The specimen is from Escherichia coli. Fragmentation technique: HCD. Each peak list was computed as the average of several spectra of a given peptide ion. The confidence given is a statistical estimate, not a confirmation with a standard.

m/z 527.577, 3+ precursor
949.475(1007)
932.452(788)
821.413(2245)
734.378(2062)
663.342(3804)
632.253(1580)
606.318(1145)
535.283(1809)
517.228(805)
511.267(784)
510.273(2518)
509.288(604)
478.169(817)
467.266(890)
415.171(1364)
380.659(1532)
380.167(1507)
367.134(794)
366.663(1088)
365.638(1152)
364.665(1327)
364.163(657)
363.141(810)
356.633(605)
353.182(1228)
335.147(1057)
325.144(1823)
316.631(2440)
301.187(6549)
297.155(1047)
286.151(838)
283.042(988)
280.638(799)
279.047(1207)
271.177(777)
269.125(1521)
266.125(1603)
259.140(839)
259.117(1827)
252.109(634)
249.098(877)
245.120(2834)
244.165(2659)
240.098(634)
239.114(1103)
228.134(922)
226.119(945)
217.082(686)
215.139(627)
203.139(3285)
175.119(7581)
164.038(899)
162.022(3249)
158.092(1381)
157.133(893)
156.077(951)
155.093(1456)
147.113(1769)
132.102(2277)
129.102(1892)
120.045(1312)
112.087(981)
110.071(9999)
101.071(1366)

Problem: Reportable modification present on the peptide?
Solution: No modifications to list.

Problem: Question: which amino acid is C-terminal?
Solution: Arginine, symbol R.

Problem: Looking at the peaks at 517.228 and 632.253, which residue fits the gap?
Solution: It works out to 115.025, which fits aspartate (D) (residue mass 115.027).

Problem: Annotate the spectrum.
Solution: 110.071 immonium H | 175.119 y1 | 663.342 y7 | 316.631 b6^2+ | 821.413 y9 | 734.378 y8 | 259.117 b5^2+ | 535.283 y5 | 266.125 b2 | 632.253 b6 | 380.659 b7^2+ | 380.167 b4 | 158.092 y1-NH3 | 101.071 immonium Q | 415.171 b8-H2O^2+ | 606.318 y6 | 949.475 y10 | 112.087 immonium R-NH3 | 249.098 b2-NH3 | 259.140 y2-NH3 | 363.141 b4-NH3 | 517.228 b5 | 367.134 internal GGHD | 932.452 y10-NH3 | 252.109 internal GGH

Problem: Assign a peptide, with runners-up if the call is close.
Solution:
* HQGGHDQSAGAGTTTR - 99%

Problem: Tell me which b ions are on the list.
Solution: b2, b4, b5, b6 and b7.

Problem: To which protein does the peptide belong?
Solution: Catalase-peroxidase (katG, P13029), residues 19 to 34.

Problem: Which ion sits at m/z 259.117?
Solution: Ion b5^2+ is the peak at m/z 259.117: the first 5 residues (HQGGH), charge 2+.